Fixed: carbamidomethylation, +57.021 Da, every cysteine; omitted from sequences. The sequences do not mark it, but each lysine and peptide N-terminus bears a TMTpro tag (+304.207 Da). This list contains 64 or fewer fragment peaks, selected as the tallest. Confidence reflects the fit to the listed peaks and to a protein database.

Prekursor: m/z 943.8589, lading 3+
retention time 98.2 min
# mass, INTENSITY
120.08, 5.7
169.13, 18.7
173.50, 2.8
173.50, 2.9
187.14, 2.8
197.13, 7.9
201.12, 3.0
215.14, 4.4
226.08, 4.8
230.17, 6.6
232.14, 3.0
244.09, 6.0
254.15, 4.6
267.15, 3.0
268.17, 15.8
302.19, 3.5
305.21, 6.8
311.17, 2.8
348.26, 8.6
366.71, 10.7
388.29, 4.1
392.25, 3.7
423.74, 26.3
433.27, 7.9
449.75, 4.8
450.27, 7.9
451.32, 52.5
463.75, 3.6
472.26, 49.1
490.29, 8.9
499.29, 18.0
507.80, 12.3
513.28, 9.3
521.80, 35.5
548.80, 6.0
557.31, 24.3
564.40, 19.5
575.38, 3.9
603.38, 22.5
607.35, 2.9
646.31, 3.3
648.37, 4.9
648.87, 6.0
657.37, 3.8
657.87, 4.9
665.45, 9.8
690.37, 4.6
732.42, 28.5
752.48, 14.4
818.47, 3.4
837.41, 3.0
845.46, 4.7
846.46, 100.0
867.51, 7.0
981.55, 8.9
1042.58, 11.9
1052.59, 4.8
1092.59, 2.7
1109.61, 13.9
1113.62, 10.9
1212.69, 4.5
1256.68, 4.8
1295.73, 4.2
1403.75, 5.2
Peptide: GAGLENPVAVTIFFGANDSTLK - confident
Mods: only the fixed ones | Elemental formula: C116[13C]14H207N27[15N]4O38 | Error: -0.7 ppm | Intensity explained: 60% | Bond coverage: 18 of 21 | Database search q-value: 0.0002 | Order taken from the database: G1-A2, P7-V8, T11-I12
Fragment ions:
120.08 → imm. F
169.13 → internal PV-CO
187.14 → internal TI-CO
197.13 → internal PV
201.12 → internal VT
215.14 → internal TI
226.08 → internal EN-H2O
244.09 → internal EN
268.17 → internal PVA
305.21 → intact tag
311.17 → internal NPV
433.27 → b2
451.32 → y1
490.29 → b3
564.40 → y2
575.38 → a4
603.38 → b4
665.45 → y3
732.42 → b5
752.48 → y4
818.47 → a6
846.46 → b6
867.51 → y5
981.55 → y6
1042.58 → b8
1052.59 → y7
1092.59 → y8-NH3
1109.61 → y8
1113.62 → b9
1212.69 → b10
1256.68 → y9
1295.73 → b11-H2O
1403.75 → y10

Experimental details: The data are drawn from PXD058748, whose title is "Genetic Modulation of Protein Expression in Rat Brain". Taxonomy: Rattus norvegicus. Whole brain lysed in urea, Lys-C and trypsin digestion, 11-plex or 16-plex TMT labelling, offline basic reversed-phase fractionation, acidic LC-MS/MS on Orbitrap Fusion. The sample: material: whole brain. Protease used: trypsin. Acquisition details: instrument Orbitrap Fusion, fragmentation HCD.